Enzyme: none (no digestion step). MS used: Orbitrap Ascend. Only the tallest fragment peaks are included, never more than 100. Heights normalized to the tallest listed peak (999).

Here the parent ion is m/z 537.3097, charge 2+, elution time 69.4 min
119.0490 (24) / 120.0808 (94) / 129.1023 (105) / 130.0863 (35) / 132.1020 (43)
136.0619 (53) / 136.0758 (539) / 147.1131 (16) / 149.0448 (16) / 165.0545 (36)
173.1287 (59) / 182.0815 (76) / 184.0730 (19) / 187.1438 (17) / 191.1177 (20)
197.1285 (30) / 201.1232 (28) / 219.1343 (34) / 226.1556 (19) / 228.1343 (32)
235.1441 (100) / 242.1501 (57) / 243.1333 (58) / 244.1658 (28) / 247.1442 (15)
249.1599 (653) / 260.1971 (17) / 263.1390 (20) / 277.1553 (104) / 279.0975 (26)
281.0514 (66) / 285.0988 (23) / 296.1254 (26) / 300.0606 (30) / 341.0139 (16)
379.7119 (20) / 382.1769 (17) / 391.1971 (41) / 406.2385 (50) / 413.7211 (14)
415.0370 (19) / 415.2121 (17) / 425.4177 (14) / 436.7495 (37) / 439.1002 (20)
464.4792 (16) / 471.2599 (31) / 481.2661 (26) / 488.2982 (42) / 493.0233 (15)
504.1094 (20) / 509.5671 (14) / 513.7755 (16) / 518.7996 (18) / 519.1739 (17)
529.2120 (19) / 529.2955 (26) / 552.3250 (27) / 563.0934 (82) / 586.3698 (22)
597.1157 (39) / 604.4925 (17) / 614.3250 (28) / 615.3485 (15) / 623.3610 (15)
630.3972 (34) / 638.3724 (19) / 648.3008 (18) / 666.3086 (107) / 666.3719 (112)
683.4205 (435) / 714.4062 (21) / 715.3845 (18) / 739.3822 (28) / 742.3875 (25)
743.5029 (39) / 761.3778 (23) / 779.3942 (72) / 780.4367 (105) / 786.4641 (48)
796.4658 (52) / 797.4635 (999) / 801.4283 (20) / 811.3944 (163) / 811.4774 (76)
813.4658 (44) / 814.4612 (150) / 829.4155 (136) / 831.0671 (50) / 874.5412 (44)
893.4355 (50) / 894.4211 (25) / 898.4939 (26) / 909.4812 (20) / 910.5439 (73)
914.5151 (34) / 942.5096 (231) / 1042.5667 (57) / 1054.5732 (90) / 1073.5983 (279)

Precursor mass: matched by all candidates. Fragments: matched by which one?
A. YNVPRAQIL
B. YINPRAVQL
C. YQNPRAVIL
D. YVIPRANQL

It is B, YINPRAVQL.

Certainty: high, 99%
Matched peaks:
797.4635: y7
249.1599: a2
136.0758: Imm-Y
683.4205: y6
942.5096: b8
814.4612: b7
780.4367: y7-17
277.1553: b2
910.5439: y8
243.1333: y2-17
242.1501: y2-18
786.4641: a7
132.1020: y1
391.1971: b3
914.5151: a8
228.1343: internal-IN
552.3250: internal-PRAVQ
586.3698: y5
715.3845: b6